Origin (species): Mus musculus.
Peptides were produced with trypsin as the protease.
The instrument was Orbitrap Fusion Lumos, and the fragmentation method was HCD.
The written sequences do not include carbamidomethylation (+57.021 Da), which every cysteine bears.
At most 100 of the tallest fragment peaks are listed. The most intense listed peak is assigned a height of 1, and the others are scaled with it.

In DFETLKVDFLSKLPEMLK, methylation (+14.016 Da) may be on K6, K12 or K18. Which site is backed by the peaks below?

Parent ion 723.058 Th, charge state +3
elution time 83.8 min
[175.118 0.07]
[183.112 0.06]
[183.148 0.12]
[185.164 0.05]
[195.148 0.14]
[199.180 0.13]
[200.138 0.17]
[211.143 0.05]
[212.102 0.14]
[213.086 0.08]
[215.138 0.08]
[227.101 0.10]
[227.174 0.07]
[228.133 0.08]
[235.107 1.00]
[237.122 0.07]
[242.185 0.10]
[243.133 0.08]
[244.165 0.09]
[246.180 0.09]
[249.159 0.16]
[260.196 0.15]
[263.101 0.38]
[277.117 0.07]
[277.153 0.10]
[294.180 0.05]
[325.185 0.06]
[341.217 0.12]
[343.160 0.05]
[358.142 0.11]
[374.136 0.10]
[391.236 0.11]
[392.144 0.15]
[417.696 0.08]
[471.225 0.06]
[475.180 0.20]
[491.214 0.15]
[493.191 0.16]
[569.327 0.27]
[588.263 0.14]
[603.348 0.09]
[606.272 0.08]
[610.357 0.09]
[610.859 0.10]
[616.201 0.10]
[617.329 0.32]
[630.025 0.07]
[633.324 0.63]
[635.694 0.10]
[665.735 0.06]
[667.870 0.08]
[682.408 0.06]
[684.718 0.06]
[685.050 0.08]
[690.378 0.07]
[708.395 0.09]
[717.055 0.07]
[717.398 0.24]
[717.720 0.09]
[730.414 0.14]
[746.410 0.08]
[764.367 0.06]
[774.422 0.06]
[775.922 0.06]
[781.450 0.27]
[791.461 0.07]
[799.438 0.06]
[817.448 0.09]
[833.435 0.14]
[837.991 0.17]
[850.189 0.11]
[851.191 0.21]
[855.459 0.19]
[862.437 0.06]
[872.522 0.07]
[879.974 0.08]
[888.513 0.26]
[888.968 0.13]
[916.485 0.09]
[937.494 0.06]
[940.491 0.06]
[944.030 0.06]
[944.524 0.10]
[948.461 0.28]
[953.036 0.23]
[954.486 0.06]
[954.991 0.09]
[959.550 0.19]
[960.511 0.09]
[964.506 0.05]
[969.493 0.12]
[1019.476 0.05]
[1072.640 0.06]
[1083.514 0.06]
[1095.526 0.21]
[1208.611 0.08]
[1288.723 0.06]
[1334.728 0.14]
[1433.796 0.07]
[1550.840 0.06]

The location is K12: DFETLKVDFLSK[Methyl]LPEMLK. On the basis of b8 at 948.461, y8 at 959.550 and b9 at 1095.526, the site that fits is K12, not K6. y2 at 260.196, y5 at 617.329 and y6 at 730.414 can be explained by K12 but not by K18.

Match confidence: high
Peak labels: a2 235.107 | b2 263.101 | y5 617.329 | b8 948.461 | y13++ 781.450 | y15++ 888.513 | y12++ 717.398 | y16++ 953.036 | b9 1095.526 | b4-H2O 475.180 | y8 959.550 | y14++ 837.991 | b4 493.191 | b3 392.144 | y2 260.196 | y6 730.414 | b5-H2O 588.263 | b7 833.435 | y11 1334.728 | b15++ 888.968 | internal-LP-CO 183.148 | internal-PEM 358.142 | y3 391.236 | y10++ isotope 610.859 | y16+++ 635.694 | internal-PE 227.101 | y2-H2O 242.185 | b3-H2O 374.136 | y16-NH3++ 944.524 | b16++ isotope 954.991 | y12-H2O++ 708.395 | y10++ 610.357 | y11++ 667.870 | y17+++ isotope 685.050 | b10 1208.611 | internal-TL 215.138 | b5 606.272 | b15-H2O++ 879.974 | y12 1433.796 | internal-FE 277.117 | precursor-H2O+++ 717.055 | y7 872.522 | y16-H2O++ 944.030 | b16++ 954.486 | b13++ 775.922 | b13 1550.840 | internal-LPEM 471.225 | y17+++ 684.718 | y9 1072.640 | internal-LP 211.143